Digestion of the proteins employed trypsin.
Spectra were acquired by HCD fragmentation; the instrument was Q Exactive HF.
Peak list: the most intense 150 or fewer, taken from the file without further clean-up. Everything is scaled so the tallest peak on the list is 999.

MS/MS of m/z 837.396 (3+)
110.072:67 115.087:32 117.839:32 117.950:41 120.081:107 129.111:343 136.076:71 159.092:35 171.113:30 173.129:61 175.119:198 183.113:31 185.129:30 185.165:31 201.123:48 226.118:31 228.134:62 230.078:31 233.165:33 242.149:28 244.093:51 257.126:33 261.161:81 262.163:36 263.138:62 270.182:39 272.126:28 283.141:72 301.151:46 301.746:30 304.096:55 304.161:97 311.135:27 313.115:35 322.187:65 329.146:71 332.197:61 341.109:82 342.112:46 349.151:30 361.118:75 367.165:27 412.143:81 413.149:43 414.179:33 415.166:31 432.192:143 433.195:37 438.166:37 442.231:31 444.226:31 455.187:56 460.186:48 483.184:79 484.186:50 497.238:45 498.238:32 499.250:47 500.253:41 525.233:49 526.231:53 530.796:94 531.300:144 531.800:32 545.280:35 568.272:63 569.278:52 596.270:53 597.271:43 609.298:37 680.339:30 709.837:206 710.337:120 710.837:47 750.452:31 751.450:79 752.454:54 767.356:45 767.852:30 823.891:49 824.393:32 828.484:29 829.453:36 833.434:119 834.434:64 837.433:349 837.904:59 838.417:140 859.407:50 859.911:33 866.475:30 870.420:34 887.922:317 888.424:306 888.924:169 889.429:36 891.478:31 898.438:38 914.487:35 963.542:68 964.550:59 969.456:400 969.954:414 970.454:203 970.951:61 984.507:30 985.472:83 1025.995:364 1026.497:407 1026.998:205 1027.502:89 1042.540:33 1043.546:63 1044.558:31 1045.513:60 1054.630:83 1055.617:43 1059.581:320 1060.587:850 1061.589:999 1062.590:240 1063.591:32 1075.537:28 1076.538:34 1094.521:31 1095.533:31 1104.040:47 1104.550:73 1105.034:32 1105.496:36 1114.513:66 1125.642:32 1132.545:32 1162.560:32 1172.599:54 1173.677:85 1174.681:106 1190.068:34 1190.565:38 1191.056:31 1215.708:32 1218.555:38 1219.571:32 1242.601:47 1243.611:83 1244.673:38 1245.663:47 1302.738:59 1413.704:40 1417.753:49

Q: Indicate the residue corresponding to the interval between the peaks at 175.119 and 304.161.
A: Gap 129.042: glutamate (E), residue mass 129.043.

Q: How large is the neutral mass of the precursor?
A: Subtract 1.00728 from the m/z and multiply the result by 3: 2509.166 Da.

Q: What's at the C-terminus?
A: Arginine, i.e. R.

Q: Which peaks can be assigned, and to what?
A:
* 969.954 = y17(2+) M+1
* 1026.497 = y18(2+) M+1
* 969.456 = y17(2+)
* 1025.995 = y18(2+)
* 887.922 = y16(2+)
* 888.424 = y16(2+) M+1
* 709.837 = y12(2+)
* 1026.998 = y18(2+) M+2
* 970.454 = y17(2+) M+2
* 175.119 = y1
* 888.924 = y16(2+) M+2
* 432.192 = a5
* 710.337 = y12(2+) M+1
* 833.434 = y7
* 304.161 = y2
* 1027.502 = y18(2+) M+3
* 361.118 = b4
* 1104.550 = y20(2+) M+1
* 136.076 = immonium Y
* 329.146 = int GDGV
* 834.434 = y7 M+1
* 970.951 = y17(2+) M+3
* 1045.513 = y9
* 304.096 = b3
* 859.407 = y15(2+)
* 823.891 = y14(2+)
* 460.186 = b5
* 710.837 = y12(2+) M+2
* 1104.040 = y20(2+)
* 767.356 = y13(2+)
* 270.182 = int GVL
* 1190.565 = y22(2+) M+1
* 433.195 = a5 M+1
* 889.429 = y16(2+) M+3
* 1190.068 = y22(2+)
* 859.911 = y15(2+) M+1
* 824.393 = y14(2+) M+1
* 230.078 = int GDG
* 1191.056 = y22(2+) M+2
* 1095.533 = y20-17(2+)
* 767.852 = y13(2+) M+1
* 242.149 = int GAL
* 1075.537 = y19(2+)
* 272.126 = int DGV

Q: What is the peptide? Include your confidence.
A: MGDGVLYGALDC[+57.0215]GRPDSLLSEER
Probability correct: 99%

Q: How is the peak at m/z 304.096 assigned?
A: The identity of the m/z 304.096 peak is b3: the first 3 residues (MGD), charge 1+.